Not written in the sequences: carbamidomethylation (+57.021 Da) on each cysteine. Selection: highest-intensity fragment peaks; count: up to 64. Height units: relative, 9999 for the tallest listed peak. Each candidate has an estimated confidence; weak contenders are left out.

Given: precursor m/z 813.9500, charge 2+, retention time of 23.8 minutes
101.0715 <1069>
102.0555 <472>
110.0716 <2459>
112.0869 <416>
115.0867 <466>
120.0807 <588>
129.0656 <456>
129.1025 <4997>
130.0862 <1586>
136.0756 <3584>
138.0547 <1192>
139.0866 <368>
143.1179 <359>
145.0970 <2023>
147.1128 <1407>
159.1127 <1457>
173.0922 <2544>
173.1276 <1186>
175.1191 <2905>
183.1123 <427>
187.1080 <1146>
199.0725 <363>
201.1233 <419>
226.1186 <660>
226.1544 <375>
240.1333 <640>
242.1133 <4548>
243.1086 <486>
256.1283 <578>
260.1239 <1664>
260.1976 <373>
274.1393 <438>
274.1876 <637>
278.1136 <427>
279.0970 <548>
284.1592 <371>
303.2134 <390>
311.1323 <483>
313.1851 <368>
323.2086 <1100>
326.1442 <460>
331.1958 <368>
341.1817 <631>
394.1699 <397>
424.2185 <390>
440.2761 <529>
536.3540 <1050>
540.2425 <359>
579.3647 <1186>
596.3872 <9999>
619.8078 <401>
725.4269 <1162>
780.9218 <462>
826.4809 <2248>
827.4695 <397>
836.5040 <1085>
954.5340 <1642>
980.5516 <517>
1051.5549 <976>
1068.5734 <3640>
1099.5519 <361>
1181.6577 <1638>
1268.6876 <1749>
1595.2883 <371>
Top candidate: TASVSINQTEPPKVR, probability 90%
Elemental formula: C69H119N21O24; Explained intensity: 63%; Neutral mass: 1625.885 Da; Order not shown by the fragments: T1-A2, P11-K13
Peak assignments:
| m/z | ion |
|---|---|
| 175.1191 | y1+ +R |
| 274.1876 | y2+ +V |
| 596.3872 | y5+ +PPK |
| 725.4269 | y6+ +E |
| 826.4809 | y7+ +T |
| 954.5340 | y8+ +Q |
| 1068.5734 | y9+ +N |
| 1181.6577 | y10+ +I |
| 1268.6876 | y11+ +S |
| 173.0922 | b2+ +TA |
| 260.1239 | b3+ +S |
| 579.3647 | y5-NH3+ |
| 1051.5549 | y9-NH3+ |
| 242.1133 | b3-H2O+ |
| 341.1817 | b4-H2O+ |
| 145.0970 | a2+ |
| 159.1127 | SV-CO internal |
| 173.1276 | SI-CO internal |
| 183.1123 | SI-H2O internal |
| 187.1080 | SV internal |
| 201.1233 | SI internal |
| 226.1544 | PK internal |
| 243.1086 | NQ internal |
| 256.1283 | SVS-H2O internal |
| 274.1393 | SVS internal |
| 323.2086 | PPK internal |
| 101.0715 | imm Q |
| 102.0555 | imm E |
| 112.0869 | imm R-NH3 |

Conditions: This one is from Homo sapiens. The sample: strain: HUVEC (primary human umbilical vein endothelial cells); material: endothelial cells; treatment: interleukin 1-beta; extract: cytoplasmic fraction; method: Q Exactive, data-dependent acquisition, label-free. Digest: trypsin. Fragmentation: HCD.